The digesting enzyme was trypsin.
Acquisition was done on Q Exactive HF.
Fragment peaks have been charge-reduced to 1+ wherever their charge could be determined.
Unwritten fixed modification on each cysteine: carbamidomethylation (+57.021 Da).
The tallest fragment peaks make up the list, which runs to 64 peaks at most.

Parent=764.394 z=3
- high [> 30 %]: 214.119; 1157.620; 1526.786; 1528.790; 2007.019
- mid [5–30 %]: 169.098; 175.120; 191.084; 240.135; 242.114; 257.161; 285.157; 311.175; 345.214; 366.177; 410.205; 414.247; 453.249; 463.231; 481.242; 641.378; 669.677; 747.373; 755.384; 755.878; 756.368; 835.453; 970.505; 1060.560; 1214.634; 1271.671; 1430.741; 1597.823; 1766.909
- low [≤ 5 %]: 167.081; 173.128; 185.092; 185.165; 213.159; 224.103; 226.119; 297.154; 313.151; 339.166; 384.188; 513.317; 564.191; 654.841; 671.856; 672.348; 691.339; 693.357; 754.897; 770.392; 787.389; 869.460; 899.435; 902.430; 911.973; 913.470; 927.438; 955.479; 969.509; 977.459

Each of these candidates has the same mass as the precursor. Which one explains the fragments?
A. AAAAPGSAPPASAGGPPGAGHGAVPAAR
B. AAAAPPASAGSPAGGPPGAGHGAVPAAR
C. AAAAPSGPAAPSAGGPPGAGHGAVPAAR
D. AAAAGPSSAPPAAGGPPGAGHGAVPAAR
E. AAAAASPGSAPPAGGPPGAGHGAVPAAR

C

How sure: secure, 99%
Peak identities:
PS-H2O internal	167.081
AP internal	169.098
y1	175.120
PS internal	185.092
b3	214.119
PSG-H2O internal	224.103
GPA internal	226.119
AAP internal	240.135
PSG internal	242.114
y5 2+	257.161
b4	285.157
GPAA internal	297.154
APSG internal	313.151
PSGP internal	339.166
PSGPA internal	410.205
y4	414.247
PSGPAA internal	481.242
y5	513.317
y7	641.378
y16 2+	671.856
y25 3+	693.357
b10-H2O	747.373
y18-H2O 2+	754.897
y18-NH3 2+	755.384
y9	835.453
y22 2+	911.973
y23 2+	955.479
y12	1060.560
y13	1157.620
y14	1214.634
y15	1271.671
y18	1526.786
y19	1597.823
y24	2007.019